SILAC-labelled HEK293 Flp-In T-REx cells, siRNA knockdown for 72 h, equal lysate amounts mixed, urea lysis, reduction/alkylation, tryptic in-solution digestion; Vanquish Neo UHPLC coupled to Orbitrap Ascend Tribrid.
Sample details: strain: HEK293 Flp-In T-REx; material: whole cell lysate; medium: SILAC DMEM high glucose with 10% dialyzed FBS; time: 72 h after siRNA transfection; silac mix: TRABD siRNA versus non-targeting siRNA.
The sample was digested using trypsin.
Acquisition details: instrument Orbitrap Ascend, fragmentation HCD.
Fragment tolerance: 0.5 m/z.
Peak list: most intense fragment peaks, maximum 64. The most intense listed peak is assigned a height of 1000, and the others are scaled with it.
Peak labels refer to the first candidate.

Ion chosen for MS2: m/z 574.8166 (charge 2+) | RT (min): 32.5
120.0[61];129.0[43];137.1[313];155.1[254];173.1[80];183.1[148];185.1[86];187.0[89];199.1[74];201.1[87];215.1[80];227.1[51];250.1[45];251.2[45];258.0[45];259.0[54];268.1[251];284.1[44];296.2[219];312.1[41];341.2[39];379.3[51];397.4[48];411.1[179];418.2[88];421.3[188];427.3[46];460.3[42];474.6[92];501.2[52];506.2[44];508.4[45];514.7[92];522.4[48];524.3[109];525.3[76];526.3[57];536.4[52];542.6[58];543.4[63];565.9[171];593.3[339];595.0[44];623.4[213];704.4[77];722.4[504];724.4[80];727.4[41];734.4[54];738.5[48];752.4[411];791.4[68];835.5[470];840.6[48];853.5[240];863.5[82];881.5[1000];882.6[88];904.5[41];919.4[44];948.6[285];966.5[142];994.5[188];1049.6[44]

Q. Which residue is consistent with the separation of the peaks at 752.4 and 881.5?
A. Taking the difference yields 129.1, in agreement with glutamate (E), residue mass 129.0.

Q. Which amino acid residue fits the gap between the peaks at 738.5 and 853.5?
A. Observed 115.0, residue mass 115.0, matched to aspartate (D).

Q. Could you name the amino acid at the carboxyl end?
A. Residue: lysine (K).

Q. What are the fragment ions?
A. {"b7": 881.5, "y7-H2O": 835.5, "b6": 752.4, "y1-H2O": 137.1, "y1": 155.1, "a2 or y2": 268.1, "y7": 853.5, "b2": 296.2, "b5": 623.4, "b8": 994.5, "b3": 411.1, "p-H2O²⁺": 565.9, "a8": 966.5, "b4": 524.3, "b7 M+1": 882.6, "b7-H2O": 863.5, "a6": 724.4, "b6-H2O": 734.4, "y3-H2O": 379.3, "y3": 397.4, "y6": 738.5, "y7²⁺": 427.3, "y2-H2O": 250.1, "y4-H2O": 508.4, "b4-H2O": 506.2}

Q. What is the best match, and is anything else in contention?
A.
* R(+10.01)EDLVEEIK(+8.01) [confident]

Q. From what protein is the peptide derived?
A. Histidine--tRNA ligase, cytoplasmic (HARS1, P12081), residues 491 to 499.